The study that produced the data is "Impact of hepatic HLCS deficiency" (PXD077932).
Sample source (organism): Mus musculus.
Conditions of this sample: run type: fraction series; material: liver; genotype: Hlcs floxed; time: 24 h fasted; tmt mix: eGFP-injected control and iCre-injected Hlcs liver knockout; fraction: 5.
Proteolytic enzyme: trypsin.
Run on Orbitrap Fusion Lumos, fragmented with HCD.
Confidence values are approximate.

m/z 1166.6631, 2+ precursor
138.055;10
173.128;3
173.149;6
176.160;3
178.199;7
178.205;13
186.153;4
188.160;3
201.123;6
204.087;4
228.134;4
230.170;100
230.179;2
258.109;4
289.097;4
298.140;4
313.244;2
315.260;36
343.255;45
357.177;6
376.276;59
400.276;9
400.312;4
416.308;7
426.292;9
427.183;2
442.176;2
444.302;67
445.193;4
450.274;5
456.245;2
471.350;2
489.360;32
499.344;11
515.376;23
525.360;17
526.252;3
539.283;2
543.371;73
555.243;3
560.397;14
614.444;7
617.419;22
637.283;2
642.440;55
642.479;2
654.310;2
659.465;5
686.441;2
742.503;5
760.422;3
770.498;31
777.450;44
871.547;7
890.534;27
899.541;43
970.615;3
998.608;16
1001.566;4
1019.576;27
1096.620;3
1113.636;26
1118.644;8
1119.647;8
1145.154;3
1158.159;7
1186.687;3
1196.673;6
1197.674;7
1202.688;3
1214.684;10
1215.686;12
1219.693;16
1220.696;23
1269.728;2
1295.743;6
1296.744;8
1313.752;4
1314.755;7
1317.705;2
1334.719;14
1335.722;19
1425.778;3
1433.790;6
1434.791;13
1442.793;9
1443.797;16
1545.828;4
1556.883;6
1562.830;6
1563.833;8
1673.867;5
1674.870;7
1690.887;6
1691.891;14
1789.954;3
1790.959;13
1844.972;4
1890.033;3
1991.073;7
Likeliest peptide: [TMT6plex]-ITVVQEVDTVEIC[Carbamidomethyl]GALK[TMT6plex]
Assignment confidence: high
Chemical formula: C97[13C]8H180N22[15N]2O32S
Theoretical neutral mass: 2331.3125 Da
Precursor mass error: -0.4 ppm
Bond coverage: 16 of 16
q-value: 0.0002
Protein match: Glycerol-3-phosphate dehydrogenase [NAD(+)], cytoplasmic (Gpd1, P13707)
Position in protein: 188-204
Organism: Mus musculus
Peak identities: 173.128 is internal TV-CO | 201.123 is internal TV | 228.134 is internal VQ | 230.170 is tag ion | 258.109 is internal QE | 289.097 is internal C[Carbamidomethyl]GA | 315.260 is a1 | 343.255 is b1 | 357.177 is internal VQE | 376.276 is y1 | 416.308 is a2 | 426.292 is b2-H2O | 444.302 is b2 | 445.193 is internal EVDT | 456.245 is internal VVQE | 471.350 is y2-H2O | 489.360 is y2 | 515.376 is a3 | 525.360 is b3-H2O | 543.371 is b3 | 560.397 is y3 | 614.444 is a4 | 617.419 is y4 | 642.440 is b4 | 742.503 is a5 | 760.422 is y5-NH3 | 770.498 is b5 | 777.450 is y5 | 871.547 is a6 | 890.534 is y6 | 899.541 is b6 | 970.615 is a7 | 998.608 is b7 | 1001.566 is y7-H2O | 1019.576 is y7 | 1113.636 is b8 | 1118.644 is y8 | 1119.647 is y8 iso1 | 1158.159 is p-NH3(2+) | 1186.687 is a9 | 1196.673 is b9-H2O | 1197.674 is b9-H2O iso1 | 1214.684 is b9 | 1215.686 is b9 iso1 | 1219.693 is y9 | 1220.696 is y9 iso1 | 1295.743 is b10-H2O | 1296.744 is b10-H2O iso1 | 1313.752 is b10 | 1317.705 is y10-NH3 | 1334.719 is y10 | 1335.722 is y10 iso1 | 1425.778 is b11-NH3 | 1433.790 is y11 | 1442.793 is b11 | 1443.797 is b11 iso1 | 1562.830 is y12 | 1563.833 is y12 iso1 | 1673.867 is y13-NH3 | 1674.870 is y13-NH3 iso1 | 1690.887 is y13 | 1789.954 is y14